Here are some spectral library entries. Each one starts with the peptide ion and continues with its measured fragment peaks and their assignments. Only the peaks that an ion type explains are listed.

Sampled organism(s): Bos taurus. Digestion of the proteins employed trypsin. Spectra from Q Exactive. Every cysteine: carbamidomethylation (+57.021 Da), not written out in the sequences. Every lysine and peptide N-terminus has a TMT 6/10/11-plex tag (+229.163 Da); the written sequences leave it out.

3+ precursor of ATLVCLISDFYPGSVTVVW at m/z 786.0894
120.081; 962 (imm(F))
133.043; 670 (imm(C(cam)))
136.076; 437 (imm(Y))
155.081; 247 (internal-PG)
159.091; 202 (imm(W))
173.128; 94 (internal-IS-CO)
183.113; 94 (internal-IS-H2O)
201.123; 170 (internal-IS)
203.066; 63 (internal-SD)
205.097; 705 (y1)
224.103; 395 (internal-PGS-H2O)
230.170; 204 (cleaved tag)
242.113; 343 (internal-PGS)
246.127; 113 (internal-CL-CO)
274.122; 107 (internal-CL)
301.207; 64 (b1)
304.165; 340 (y2)
341.182; 194 (internal-PGSV)
350.135; 104 (internal-SDF)
402.255; 183 (b2)
442.230; 128 (internal-PGSVT)
515.339; 541 (b3)
541.299; 133 (internal-PGSVTV)
614.407; 901 (b4)
746.447; 101 (a5)
774.437; 999 (b5)
859.527; 78 (a6)
887.522; 763 (b6)
1000.604; 217 (b7)
1202.667; 279 (b9)
1349.739; 110 (b10)
1512.804; 101 (b11)
Estimated probability: 99%

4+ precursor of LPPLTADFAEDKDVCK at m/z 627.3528
102.055; 102 (imm(E))
120.081; 971 (imm(F))
145.097; 107 (internal-TA-CO)
173.092; 144 (internal-TA)
230.170; 799 (cleaved tag)
288.118; 190 (internal-TAD)
315.259; 142 (a1)
343.254; 999 (b1)
440.307; 183 (b2)
536.306; 451 (y2)
554.333; 228 (y5 2+)
588.319; 58 (internal-DKD)
595.308; 113 (internal-PPLTAD)
611.846; 158 (y6 2+)
622.450; 73 (a4)
635.374; 140 (y3)
650.444; 440 (b4)
676.373; 422 (y7 2+)
711.887; 363 (y8 2+)
717.360; 96 (internal-EDKD)
733.484; 115 (b5-H2O)
750.400; 89 (y4)
785.421; 181 (y9 2+)
842.934; 186 (y10 2+)
878.452; 90 (y11 2+)
937.555; 196 (b7)
Estimated probability: 99%

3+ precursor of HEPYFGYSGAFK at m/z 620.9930
102.055; 63 (imm(E))
110.072; 310 (imm(H))
120.081; 552 (imm(F))
136.076; 576 (imm(Y))
145.061; 48 (internal-SG)
216.098; 30 (internal-SGA)
230.170; 999 (cleaved tag)
248.639; 29 (b2 2+)
297.166; 251 (b3 2+)
339.234; 46 (a1)
367.229; 199 (b1)
376.276; 522 (y1)
378.698; 59 (b4 2+)
480.743; 51 (b6 2+)
496.272; 220 (b2)
523.344; 144 (y2)
594.384; 48 (y3)
651.405; 97 (y4)
738.435; 111 (y5)
960.477; 48 (b6)
Estimated probability: 99%

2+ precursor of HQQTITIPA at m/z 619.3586
101.071; 76 (imm(Q))
110.072; 207 (imm(H))
169.097; 36 (y2-H2O)
187.108; 999 (y2)
187.143; 65 (internal-TI-CO)
215.139; 29 (internal-TI)
230.170; 417 (cleaved tag)
339.234; 39 (a1)
353.695; 430 (b4-H2O 2+)
362.700; 317 (b4 2+)
367.229; 223 (b1)
410.238; 41 (b5-H2O 2+)
419.245; 37 (b5 2+)
460.761; 345 (b6-H2O 2+)
469.767; 47 (b6 2+)
495.288; 191 (b2)
595.349; 32 (a3)
623.346; 170 (b3)
696.401; 28 (a4)
706.385; 59 (b4-H2O)
724.393; 185 (b4)
837.478; 106 (b5)
920.514; 212 (b6-H2O)
938.526; 145 (b6)
1023.608; 33 (a7)
1033.599; 47 (b7-H2O)
1051.613; 35 (b7)
Estimated probability: 99%

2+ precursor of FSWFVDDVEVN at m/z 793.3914
102.055; 161 (imm(E))
120.081; 999 (imm(F))
133.061; 650 (y1)
159.092; 300 (imm(W))
201.123; 259 (internal-VE-CO)
211.107; 93 (internal-VE-H2O)
215.103; 281 (y2-NH3)
229.119; 209 (internal-VE)
230.170; 638 (cleaved tag)
231.062; 114 (internal-DD)
232.130; 192 (y2)
330.130; 262 (internal-VDD)
344.146; 49 (y3-NH3)
349.245; 57 (a1)
377.238; 205 (b1)
464.271; 277 (b2)
477.198; 52 (internal-FVDD)
622.358; 157 (a3)
632.341; 78 (b3-H2O)
650.350; 580 (b3)
769.422; 135 (a4)
797.418; 923 (b4)
896.488; 236 (b5)
1011.514; 234 (b6)
1126.542; 955 (b7)
1225.606; 83 (b8)
1354.651; 154 (b9)
Estimated probability: 99%